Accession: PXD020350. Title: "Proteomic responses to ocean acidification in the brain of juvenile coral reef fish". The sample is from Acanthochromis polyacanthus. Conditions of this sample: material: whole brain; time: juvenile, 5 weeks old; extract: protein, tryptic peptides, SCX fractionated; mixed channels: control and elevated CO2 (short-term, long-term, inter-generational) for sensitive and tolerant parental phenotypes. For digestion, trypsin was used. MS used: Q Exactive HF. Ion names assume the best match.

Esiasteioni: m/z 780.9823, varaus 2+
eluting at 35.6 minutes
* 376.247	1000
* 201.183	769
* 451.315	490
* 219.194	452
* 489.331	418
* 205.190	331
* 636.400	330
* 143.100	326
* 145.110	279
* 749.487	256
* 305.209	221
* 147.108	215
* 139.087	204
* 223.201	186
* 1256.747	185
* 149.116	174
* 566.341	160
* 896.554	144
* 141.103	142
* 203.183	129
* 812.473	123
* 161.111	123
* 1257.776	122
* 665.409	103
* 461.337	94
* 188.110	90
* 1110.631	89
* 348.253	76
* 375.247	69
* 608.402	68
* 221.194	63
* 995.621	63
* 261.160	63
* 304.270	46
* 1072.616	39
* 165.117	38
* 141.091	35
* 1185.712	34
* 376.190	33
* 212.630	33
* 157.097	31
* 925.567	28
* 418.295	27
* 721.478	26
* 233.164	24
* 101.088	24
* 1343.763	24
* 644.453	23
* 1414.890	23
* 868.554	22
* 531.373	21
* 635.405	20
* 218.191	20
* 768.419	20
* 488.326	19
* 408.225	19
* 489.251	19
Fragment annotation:
451.315  y1 +K(+304.21)
566.341  y2 +D
665.409  y3 +V
812.473  y4 +F
925.567  y5 +L
1072.616  y6 +F
1185.712  y7 +I
376.247  b1 +(+304.21)-A
489.331  b2 +I
636.400  b3 +F
749.487  b4 +L
896.554  b5 +F
995.621  b6 +V
1110.631  b7 +D
348.253  a1
461.337  a2
608.402  a3
868.554  a5
233.164  internal IF-CO
261.160  internal IF
408.225  internal FLF
305.209  whole tag
Top hit: (+304.21)-AIFLFVDK(+304.21) (99%)
Mods: an iTRAQ 8-plex tag on the N-terminus and an iTRAQ 8-plex tag on K8 | Calculated monoisotopic mass: 1559.9537 Da | Intensity explained: 47% | Cleavages seen: 7 of 7 | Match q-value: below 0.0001 | Order taken from the database: none